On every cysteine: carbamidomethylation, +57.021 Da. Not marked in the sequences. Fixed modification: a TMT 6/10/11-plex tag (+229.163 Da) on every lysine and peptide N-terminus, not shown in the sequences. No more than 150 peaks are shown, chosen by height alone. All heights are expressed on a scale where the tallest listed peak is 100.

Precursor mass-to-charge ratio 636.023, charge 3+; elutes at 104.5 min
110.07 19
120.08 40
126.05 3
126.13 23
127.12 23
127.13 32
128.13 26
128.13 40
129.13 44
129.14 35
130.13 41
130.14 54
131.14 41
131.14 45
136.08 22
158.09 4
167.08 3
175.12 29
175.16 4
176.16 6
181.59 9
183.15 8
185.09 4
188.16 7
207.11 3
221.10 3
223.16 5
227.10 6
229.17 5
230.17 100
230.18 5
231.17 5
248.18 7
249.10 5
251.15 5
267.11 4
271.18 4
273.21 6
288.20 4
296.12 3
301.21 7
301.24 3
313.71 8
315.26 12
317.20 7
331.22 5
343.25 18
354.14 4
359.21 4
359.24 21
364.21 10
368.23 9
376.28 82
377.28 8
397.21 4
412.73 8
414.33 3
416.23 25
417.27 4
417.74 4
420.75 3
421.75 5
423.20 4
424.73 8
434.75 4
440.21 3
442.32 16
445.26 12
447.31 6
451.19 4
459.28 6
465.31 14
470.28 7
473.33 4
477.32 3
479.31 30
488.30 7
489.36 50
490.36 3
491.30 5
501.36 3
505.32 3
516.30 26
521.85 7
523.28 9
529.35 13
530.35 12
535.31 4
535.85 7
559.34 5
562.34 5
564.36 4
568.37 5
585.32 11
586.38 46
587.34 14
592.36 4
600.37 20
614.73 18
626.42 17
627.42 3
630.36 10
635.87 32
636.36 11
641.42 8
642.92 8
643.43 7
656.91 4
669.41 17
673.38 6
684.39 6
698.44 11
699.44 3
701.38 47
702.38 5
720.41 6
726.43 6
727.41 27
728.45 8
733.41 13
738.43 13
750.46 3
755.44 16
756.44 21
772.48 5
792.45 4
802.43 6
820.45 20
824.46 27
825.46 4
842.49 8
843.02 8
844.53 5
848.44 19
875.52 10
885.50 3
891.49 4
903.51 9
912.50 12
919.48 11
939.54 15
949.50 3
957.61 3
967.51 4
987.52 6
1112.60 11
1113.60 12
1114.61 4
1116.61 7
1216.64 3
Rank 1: LVSGM[+15.9949]SFPSEHLK
ID confidence: confident, 99%
Runners-up: none close
Mods: oxidation on M5
Chemical formula: C80[13C]8H142N18[15N]2O24S
Theoretical neutral mass: 1905.0436 Da
Matched intensity: 52%
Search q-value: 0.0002
Precursor neutral mass: 1905.047 Da
Assigned peaks:
m/z 230.17: cleaved tag
m/z 376.28: y1
m/z 130.14: reporter ion
m/z 489.36: y2
m/z 586.38: b4
m/z 131.14: reporter ion
m/z 129.13: reporter ion
m/z 130.13: reporter ion
m/z 131.14: reporter ion
m/z 120.08: imm. F
m/z 128.13: reporter ion
m/z 129.14: reporter ion
m/z 127.13: reporter ion
m/z 128.13: reporter ion
m/z 126.13: reporter ion
m/z 127.12: reporter ion
m/z 756.44: b6-CH4SO
m/z 820.45: b6
m/z 110.07: imm. H
m/z 343.25: b1
m/z 669.41: b5-CH4SO
m/z 626.42: y3
m/z 442.32: b2
m/z 939.54: y6
m/z 738.43: y4-NH3
m/z 733.41: b5
m/z 529.35: b3
m/z 315.26: a1
m/z 903.51: b7-CH4SO
m/z 842.49: y5
m/z 313.71: y3²⁺
m/z 377.28: y1+i
m/z 470.28: y6²⁺
m/z 802.43: b6-H2O
m/z 421.75: y5²⁺
m/z 231.17: cleaved tag+i
m/z 568.37: b4-H2O
m/z 354.14: internal-SEH
m/z 451.19: internal-PSEH
m/z 967.51: b7
m/z 792.45: a6
m/z 414.33: a2
m/z 490.36: y2+i
m/z 501.36: a3
m/z 1216.64: b10-CH4SO
m/z 949.50: b7-H2O
m/z 627.42: y3+i

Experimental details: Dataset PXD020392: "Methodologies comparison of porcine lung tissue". The sample was prepared from Sus scrofa domesticus. Sample details: material: lung tissue; tmt mix: control and hydrogen sulfide inhalation lung samples; fraction: fraction 4. Cleaved with trypsin. Fragmentation by HCD; spectra measured on Orbitrap Fusion Lumos.